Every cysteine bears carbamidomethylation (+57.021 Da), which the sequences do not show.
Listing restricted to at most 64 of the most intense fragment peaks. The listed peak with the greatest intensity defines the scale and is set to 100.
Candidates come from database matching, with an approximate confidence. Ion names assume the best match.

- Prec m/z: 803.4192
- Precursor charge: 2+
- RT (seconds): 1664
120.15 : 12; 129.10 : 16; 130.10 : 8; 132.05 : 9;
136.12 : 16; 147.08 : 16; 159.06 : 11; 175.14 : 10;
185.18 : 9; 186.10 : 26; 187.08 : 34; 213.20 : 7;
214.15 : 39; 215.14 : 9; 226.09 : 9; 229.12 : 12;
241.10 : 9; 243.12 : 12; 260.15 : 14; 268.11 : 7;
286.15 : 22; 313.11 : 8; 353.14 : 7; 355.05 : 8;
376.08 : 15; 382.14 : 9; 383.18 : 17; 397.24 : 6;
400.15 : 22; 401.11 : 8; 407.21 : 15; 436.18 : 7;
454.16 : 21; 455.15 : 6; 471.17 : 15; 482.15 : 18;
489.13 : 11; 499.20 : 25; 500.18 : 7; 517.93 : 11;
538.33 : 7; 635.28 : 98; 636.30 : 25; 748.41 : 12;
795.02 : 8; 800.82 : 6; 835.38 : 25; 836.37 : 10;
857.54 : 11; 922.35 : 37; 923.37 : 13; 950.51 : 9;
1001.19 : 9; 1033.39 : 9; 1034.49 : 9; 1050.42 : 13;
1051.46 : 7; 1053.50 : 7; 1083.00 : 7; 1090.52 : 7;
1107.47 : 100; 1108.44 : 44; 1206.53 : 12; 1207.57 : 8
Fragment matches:
120.15  imm. F
129.10  y1-H2O
147.08  y1
159.06  a2
187.08  b2
243.12  y2-NH3
260.15  y2
268.11  b3-H2O
286.15  b3
382.14  b4-H2O
383.18  b4-NH3
400.15  b4
401.11  b4 M+1
407.21  y3
471.17  a5
482.15  b5-NH3
499.20  b5
500.18  b5 M+1
635.28  y5
636.30  y5 M+1
748.41  y6
835.38  y7
836.37  y7 M+1
922.35  y8
923.37  y8 M+1
1050.42  y9 or b11-H2O
1090.52  y10-NH3
1107.47  y10
1108.44  y10 M+1
1206.53  y11
1207.57  y11 M+1
Leading candidate: GEVNVGQSSLPMFLK
ID confidence: 99%
Mods: none; Calculated mass: 1604.8232 Da; Error: +0.4 ppm; Explained intensity: 66%; Backbone bonds with an ion: 11 of 14; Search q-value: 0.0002; Protein match: Sex determination protein fruitless (fru, Q8IN81); Protein positions: 190-204; Organism: Drosophila melanogaster; Neutral mass: 1604.824 Da; Residues whose order the peaks leave open: G1-E2, G6-Q7, P11-M12

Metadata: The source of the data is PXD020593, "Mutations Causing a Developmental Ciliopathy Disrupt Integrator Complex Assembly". Species listed for the study: Drosophila melanogaster and Homo sapiens. The protease here was trypsin. Run on Orbitrap Fusion. The fragment scans are low resolution (about ±0.5 m/z).